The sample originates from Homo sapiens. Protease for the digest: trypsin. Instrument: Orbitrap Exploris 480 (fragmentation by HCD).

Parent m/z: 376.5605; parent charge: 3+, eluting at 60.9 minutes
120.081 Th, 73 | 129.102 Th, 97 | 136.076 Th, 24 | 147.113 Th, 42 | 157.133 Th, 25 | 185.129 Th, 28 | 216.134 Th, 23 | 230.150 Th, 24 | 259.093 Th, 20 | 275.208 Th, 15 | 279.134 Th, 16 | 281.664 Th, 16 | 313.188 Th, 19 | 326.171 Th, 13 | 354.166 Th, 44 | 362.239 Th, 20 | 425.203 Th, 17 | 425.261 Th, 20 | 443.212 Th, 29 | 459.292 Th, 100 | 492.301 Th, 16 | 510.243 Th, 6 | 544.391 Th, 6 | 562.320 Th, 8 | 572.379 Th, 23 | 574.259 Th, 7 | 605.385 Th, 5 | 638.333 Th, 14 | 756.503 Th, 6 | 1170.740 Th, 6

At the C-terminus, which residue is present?
It is lysine (K).

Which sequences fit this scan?
EEIAIIPSKK
Confidence: 99%

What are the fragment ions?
{"y1-H2O": 129.102, "y1": 147.113, "internal IA-CO": 157.133, "internal IA": 185.129, "internal SK": 216.134, "y4 2+": 230.150, "b2": 259.093, "y2": 275.208, "internal PSK": 313.188, "b3-H2O": 354.166, "y3": 362.239, "b4-H2O": 425.203, "b4": 443.212, "y4": 459.292, "y5": 572.379, "y7": 756.503}

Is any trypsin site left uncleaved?
1, C-terminal to K9.

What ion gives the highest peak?
For m/z 459.292, the assignment is y4: the last 4 residues (PSKK), charge 1+.

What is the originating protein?
Small ribosomal subunit protein eS17 (RPS17, P08708), residues 36 to 45.